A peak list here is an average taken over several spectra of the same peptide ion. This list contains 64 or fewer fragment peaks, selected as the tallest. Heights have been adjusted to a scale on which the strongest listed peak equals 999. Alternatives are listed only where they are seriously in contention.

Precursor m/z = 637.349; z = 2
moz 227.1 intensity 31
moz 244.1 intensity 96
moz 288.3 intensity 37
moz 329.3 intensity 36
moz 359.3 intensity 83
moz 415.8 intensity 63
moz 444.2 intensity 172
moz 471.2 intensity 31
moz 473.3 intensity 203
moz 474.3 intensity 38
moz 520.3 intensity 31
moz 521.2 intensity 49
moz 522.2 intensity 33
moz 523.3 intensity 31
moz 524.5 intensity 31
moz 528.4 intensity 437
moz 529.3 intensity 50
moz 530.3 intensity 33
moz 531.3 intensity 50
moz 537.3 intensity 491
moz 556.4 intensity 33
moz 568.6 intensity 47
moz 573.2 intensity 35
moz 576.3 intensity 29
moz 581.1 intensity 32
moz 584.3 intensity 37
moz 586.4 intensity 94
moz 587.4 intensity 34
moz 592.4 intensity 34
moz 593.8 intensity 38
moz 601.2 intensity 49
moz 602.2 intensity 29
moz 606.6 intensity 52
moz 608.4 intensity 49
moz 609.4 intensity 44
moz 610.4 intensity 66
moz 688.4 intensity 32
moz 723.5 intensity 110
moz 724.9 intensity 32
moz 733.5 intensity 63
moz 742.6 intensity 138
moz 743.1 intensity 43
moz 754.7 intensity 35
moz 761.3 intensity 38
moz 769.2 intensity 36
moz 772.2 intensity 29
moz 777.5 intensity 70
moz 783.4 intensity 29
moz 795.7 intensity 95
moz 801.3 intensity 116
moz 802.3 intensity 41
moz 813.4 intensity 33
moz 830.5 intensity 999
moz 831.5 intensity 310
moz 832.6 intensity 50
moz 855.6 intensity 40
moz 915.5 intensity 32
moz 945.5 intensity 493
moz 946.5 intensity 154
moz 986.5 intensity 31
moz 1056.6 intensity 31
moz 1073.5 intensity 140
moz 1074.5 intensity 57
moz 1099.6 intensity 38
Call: SLQDPFLNALR (0.99)
PTMs: none
Chemical formula: C57H92N16O17
Monoisotopic mass: 1272.6826 Da
Cleavages seen: 10 of 10
Protein: RNA-binding protein Hfq (hfq, P0A6X3)
Residues: 6-16
Stretches of unproven order: none
Interpreted peaks: y2 at 288.3; b3 at 329.3; y3 at 359.3; y7 2+ at 415.8; b4 at 444.2; y4 at 473.3; y4 isotope at 474.3; y9-H2O 2+ at 528.4; y9 2+ at 537.3; y5 at 586.4; y5 isotope at 587.4; y10 2+ at 593.8; b6 at 688.4; y6 at 733.5; b7-H2O at 783.4; b7 at 801.3; b7 isotope at 802.3; y7 at 830.5; y7 isotope at 831.5; b8 at 915.5; y8 at 945.5; y8 isotope at 946.5; b9 at 986.5; y9-NH3 at 1056.6; y9 at 1073.5; y9 isotope at 1074.5; b10 at 1099.6

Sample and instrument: Species: Escherichia coli. Fragmentation | CID. Fragment masses are of low resolution, good to about 0.5 m/z.